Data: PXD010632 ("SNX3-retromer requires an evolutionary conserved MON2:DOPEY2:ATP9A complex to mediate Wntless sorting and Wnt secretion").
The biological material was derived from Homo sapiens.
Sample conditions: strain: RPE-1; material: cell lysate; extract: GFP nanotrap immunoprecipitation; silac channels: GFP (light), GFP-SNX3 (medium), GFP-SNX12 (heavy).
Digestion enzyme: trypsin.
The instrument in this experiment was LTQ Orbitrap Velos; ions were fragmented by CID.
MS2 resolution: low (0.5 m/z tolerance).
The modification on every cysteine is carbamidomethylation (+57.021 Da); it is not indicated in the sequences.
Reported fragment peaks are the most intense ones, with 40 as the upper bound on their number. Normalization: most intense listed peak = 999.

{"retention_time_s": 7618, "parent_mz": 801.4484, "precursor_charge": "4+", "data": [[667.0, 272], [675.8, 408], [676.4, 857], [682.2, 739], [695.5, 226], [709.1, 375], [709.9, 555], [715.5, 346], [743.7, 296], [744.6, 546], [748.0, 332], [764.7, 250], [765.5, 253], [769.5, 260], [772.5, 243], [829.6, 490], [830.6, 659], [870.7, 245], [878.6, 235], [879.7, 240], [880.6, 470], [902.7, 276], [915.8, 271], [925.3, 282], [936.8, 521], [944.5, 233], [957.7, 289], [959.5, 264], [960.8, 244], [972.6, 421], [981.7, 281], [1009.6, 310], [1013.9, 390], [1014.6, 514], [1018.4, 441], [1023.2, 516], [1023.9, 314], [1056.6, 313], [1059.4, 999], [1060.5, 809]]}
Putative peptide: K(+4)NIILEEGK(+4)EILVGDVGQTVDDPYATFVK(+4) - very high, 99%
Elemental formula: C144H220[2H]12N34O47
Calculated monoisotopic mass: 3201.7562 Da
Bonds covered: 9 of 28
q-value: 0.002
Peak assignments:
y9 1059.4
y9+i 1060.5
b13²⁺ 744.6
b19²⁺ 1023.2
y7 829.6
b18²⁺ 972.6
b6 715.5
b25³⁺ 902.7
y14²⁺ 772.5
y8 944.5